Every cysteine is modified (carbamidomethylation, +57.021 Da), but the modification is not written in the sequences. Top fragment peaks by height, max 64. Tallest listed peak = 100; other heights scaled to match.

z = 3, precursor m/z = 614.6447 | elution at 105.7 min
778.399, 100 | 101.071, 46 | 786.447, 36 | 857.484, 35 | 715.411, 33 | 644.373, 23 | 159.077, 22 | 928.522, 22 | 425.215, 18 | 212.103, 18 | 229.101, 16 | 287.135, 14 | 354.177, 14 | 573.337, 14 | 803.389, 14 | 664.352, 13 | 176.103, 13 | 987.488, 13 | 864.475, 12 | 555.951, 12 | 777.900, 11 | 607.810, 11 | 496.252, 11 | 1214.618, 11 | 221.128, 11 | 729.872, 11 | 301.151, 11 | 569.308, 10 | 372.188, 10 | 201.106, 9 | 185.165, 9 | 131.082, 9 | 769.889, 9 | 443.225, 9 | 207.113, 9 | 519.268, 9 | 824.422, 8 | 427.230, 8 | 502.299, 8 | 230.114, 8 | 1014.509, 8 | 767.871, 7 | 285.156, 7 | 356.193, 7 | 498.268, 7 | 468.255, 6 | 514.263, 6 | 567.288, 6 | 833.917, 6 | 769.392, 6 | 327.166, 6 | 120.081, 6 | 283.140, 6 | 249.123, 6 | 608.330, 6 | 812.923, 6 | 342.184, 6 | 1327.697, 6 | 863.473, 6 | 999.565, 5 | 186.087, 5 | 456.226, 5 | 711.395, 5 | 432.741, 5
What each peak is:
212.10,b(3)-H2O
230.11,b(3)
283.14,int(GPGA)
285.16,int(AAAA)
301.15,int(GTAA)
327.17,b(4)
502.30,y(6)
573.34,y(7)
644.37,y(8)
715.41,y(9)
786.45,y(10)
857.48,y(11)
928.52,y(12)
999.57,y(13)
Suggested sequence: ATGPGAETGTAAAAAAAAAAAAK, 90%
Molecular formula: C76H128N24O29 | Theoretical neutral mass: 1840.9279 Da | Precursor error: -8.5 ppm | Explained intensity: 28% | Bonds covered: 10 of 22 | Measured neutral mass: 1840.912 Da

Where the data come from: Species of origin: Homo sapiens. These are HCD spectra.